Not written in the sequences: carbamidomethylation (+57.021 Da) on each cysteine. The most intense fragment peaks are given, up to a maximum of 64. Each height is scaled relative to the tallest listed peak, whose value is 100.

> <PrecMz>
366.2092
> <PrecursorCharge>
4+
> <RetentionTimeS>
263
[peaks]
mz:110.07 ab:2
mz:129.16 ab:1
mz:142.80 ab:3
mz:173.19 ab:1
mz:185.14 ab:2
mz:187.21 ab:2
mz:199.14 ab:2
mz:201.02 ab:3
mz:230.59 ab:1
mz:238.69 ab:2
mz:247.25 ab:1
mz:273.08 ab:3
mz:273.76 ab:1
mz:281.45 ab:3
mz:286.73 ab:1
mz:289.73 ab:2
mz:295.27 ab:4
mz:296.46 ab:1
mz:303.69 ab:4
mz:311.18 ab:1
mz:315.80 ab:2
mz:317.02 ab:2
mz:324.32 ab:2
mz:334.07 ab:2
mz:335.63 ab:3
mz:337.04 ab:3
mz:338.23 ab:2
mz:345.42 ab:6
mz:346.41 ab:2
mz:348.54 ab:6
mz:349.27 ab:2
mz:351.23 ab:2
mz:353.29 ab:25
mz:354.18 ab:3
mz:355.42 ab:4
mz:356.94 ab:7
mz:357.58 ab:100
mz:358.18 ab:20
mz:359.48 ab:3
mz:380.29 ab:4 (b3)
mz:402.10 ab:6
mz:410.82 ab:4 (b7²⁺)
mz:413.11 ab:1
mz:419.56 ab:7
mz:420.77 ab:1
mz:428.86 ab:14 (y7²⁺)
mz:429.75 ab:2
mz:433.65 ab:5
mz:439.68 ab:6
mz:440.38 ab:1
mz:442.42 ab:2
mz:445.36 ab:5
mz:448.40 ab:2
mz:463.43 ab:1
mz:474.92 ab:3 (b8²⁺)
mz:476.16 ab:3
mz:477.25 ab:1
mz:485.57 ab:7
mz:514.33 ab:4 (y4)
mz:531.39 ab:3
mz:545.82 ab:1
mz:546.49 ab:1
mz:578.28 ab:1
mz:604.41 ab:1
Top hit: KNHLITLQTEHK
How sure: high, 99%
Chemical formula: C64H108N20O19 | Matched intensity: 9% | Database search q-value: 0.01 | Species: Trypanosoma brucei | Precursor neutral mass: 1460.808 Da

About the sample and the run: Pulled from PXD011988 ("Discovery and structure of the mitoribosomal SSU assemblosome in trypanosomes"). The sample derives from Trypanosoma brucei brucei TREU927. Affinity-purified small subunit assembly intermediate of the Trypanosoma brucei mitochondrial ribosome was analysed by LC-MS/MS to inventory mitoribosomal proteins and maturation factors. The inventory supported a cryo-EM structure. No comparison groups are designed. Enzyme: trypsin. What were the spectra measured on? LTQ Orbitrap Elite. Fragment m/z values are accurate only to about 0.5.